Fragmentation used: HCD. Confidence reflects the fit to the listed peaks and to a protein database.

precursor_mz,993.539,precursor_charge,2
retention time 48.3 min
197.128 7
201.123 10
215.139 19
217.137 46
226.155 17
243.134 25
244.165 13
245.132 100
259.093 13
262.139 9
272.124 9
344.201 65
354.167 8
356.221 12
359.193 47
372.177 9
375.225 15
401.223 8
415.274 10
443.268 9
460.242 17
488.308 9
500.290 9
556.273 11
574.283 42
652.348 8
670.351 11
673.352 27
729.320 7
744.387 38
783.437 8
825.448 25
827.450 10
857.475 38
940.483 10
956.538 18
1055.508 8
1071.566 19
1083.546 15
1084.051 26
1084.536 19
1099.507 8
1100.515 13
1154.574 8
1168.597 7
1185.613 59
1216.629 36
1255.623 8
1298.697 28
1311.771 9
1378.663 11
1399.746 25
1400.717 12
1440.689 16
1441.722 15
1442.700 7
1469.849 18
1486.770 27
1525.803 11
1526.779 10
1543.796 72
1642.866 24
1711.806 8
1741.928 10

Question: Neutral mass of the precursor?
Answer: From (m/z − 1.00728) × 2 we get 1985.063 Da.

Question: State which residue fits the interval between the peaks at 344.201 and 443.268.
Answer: Taking the difference yields 99.067, in agreement with valine (V), residue mass 99.068.

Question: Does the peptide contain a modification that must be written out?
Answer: None to report.

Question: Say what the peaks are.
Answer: 262.14 = y(2) +KD, 359.19 = y(3) +P, 460.24 = y(4) +T, 574.28 = y(5) +N, 673.35 = y(6) +V, 744.39 = y(7) +A, 857.48 = y(8) +L, 956.54 = y(9) +V, 1071.57 = y(10) +D, 1185.61 = y(11) +N, 1298.70 = y(12) +I, 1399.75 = y(13) +T, 1486.77 = y(14) +S, 1543.80 = y(15) +G, 1642.87 = y(16) +V, 1741.93 = y(17) +V, 245.13 = b(2) +IM, 344.20 = b(3) +V, 443.27 = b(4) +V, 500.29 = b(5) +G, 556.27 = y(5)-H2O, 1168.60 = y(11)-NH3, 1525.80 = y(15)-H2O, 1526.78 = y(15)-NH3, 670.35 = b(7)-H2O, 783.44 = b(8)-H2O, 217.14 = a(2), 415.27 = a(4), 197.13 = int(TI-H2O), 215.14 = int(TI), 226.16 = int(PK)

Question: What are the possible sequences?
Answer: IMVVGSTINDVLAVNTPKD - 99%

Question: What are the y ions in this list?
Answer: y2, y3, y4, y5, y6, y7, y8, y9, y10, y11, y12, y13, y14, y15, y16 and y17.

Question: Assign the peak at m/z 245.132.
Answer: m/z 245.132 represents b(2), namely the first 2 residues (IM), charge 1+.